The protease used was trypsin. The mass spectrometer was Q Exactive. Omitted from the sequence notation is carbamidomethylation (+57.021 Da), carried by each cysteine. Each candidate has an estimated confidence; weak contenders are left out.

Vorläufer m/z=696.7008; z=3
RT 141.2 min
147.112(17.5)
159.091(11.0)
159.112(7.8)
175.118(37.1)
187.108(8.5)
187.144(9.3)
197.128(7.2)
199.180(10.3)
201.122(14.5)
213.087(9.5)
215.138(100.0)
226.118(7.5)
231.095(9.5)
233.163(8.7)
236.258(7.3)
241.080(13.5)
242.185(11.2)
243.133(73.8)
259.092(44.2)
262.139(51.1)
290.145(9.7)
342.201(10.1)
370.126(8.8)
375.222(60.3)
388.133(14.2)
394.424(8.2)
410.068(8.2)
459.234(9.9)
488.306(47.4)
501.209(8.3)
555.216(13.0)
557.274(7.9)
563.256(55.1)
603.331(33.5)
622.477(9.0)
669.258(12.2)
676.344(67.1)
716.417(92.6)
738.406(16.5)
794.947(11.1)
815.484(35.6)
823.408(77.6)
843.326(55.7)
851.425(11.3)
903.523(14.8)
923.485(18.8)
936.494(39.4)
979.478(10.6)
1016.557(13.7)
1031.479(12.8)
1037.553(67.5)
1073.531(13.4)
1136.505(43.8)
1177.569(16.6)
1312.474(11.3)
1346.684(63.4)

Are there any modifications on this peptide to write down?
None.

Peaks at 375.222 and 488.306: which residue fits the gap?
The residue mass of leucine or isoleucine (L/I) is 113.084, which matches the gap of 113.084.

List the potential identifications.
IEEELKGICNSVLDILDK (99%)

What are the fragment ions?
147.112  y1
159.112  int SV-CO
187.108  int SV
215.138  a2
231.095  int EE-CO
241.080  int EE-H2O
242.185  int LK
243.133  b2
259.092  int EE
262.139  y2
342.201  int LDI
370.126  int EEE-H2O
375.222  y3
388.133  int EEE
459.234  int KGIC
488.306  y4
603.331  y5
716.417  y6
815.484  y7
923.485  y16²⁺
1016.557  y9
1346.684  y12

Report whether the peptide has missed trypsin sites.
The sequence shows 1: after K6.

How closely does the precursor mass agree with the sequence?
The calculated m/z is 696.7013, so the error is -0.7 ppm.

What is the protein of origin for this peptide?
14-3-3 protein epsilon (MEDL_53474, A0A8S3UF93), residues 89 to 106.

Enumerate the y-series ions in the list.
y1, y2, y3, y4, y5, y6, y7, y9, y12 and y16.